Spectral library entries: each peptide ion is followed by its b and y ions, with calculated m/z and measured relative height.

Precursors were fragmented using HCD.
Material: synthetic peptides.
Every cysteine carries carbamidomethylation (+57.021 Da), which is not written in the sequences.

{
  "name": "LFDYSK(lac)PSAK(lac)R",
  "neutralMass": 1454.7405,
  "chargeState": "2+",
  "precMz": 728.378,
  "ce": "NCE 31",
  "mz": [175.119, 261.160, 375.235, 376.187, 415.740, 446.272, 533.304, 539.250, 626.282, 630.357, 671.836, 826.398, 830.473, 917.505, 923.451, 1080.568, 1195.595, 1342.664],
  "intensity": [28, 14, 9, 24, 1, 3, 5, 1, 6, 100, 1, 1, 22, 24, 2, 14, 33, 2],
  "ion": ["y1", "b2", "y2", "b3", "y6²⁺", "y3", "y4", "b4", "b5", "y5", "y10²⁺", "b6", "y6", "y7", "b7", "y8", "y9", "y10"]
}

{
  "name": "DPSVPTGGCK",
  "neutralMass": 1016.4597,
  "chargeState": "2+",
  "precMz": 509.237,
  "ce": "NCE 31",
  "mz": [147.113, 213.087, 300.119, 307.143, 310.147, 364.165, 399.187, 421.186, 451.724, 496.240, 522.234, 597.288, 619.287, 711.331, 718.355, 805.387, 871.361],
  "intensity": [15, 11, 25, 4, 18, 3, 1, 10, 6, 1, 5, 1, 100, 1, 11, 9, 1],
  "ion": ["y1", "b2", "b3", "y2", "y6²⁺", "y3", "b4", "y4", "y9²⁺", "b5", "y5", "b6", "y6", "b8", "y7", "y8", "b9"]
}

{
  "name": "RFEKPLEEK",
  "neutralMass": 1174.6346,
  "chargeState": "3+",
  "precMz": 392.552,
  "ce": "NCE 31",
  "mz": [147.113, 217.113, 259.645, 276.155, 281.161, 304.177, 308.171, 329.687, 386.229, 433.219, 450.751, 515.272, 518.282, 561.314, 615.335, 771.451, 872.472, 900.494, 1019.541],
  "intensity": [74, 1, 1, 39, 6, 31, 100, 19, 7, 71, 12, 13, 33, 72, 76, 2, 1, 1, 1],
  "ion": ["y1", "b3²⁺", "y4²⁺", "y2", "b4²⁺", "b2", "y5²⁺", "b5²⁺", "b6²⁺", "b3", "b7²⁺", "b8²⁺", "y4", "b4", "y5", "b6", "y7", "b7", "y8"]
}

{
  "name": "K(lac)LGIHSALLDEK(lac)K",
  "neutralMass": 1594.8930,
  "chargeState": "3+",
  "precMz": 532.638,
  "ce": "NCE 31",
  "mz": [147.113, 311.190, 314.207, 347.229, 352.695, 354.706, 371.229, 390.224, 409.237, 446.766, 476.271, 484.313, 488.271, 503.308, 556.801, 591.298, 613.343, 621.372, 641.854, 698.396, 704.383, 708.404, 779.441, 817.467, 888.504, 892.525, 975.536, 1112.595, 1120.636],
  "intensity": [100, 34, 19, 60, 1, 48, 29, 29, 6, 12, 29, 17, 34, 1, 66, 73, 2, 7, 35, 36, 67, 6, 31, 37, 28, 17, 35, 1, 6],
  "ion": ["y1", "b5²⁺", "b2", "y2", "y5²⁺", "b6²⁺", "b3", "b7²⁺", "y6²⁺", "b8²⁺", "y3", "b4", "y8²⁺", "b9²⁺", "y9²⁺", "y4", "y10²⁺", "b5", "y11²⁺", "y12²⁺", "y5", "b6", "b7", "y6", "y7", "b8", "y8", "y9", "b10"]
}

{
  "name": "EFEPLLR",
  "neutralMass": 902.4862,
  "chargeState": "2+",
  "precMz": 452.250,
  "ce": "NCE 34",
  "mz": [175.119, 249.674, 277.118, 288.203, 401.287, 498.340, 627.382, 774.451],
  "intensity": [39, 23, 7, 21, 20, 100, 20, 3],
  "ion": ["y1", "y4²⁺", "b2", "y2", "y3", "y4", "y5", "y6"]
}

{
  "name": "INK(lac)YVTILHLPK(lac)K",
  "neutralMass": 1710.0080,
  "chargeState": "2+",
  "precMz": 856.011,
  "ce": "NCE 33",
  "mz": [147.113, 228.134, 347.229, 428.250, 444.282, 557.366, 690.382, 694.425, 742.448, 799.469, 807.509, 920.593, 1021.640, 1120.709, 1154.657, 1267.741, 1283.772, 1483.888],
  "intensity": [33, 28, 10, 74, 100, 21, 5, 14, 10, 7, 18, 6, 36, 32, 6, 6, 36, 12],
  "ion": ["y1", "b2", "y2", "b3", "y3", "y4", "b5", "y5", "y11²⁺", "y12²⁺", "y6", "y7", "y8", "y9", "b9", "b10", "y10", "y11"]
}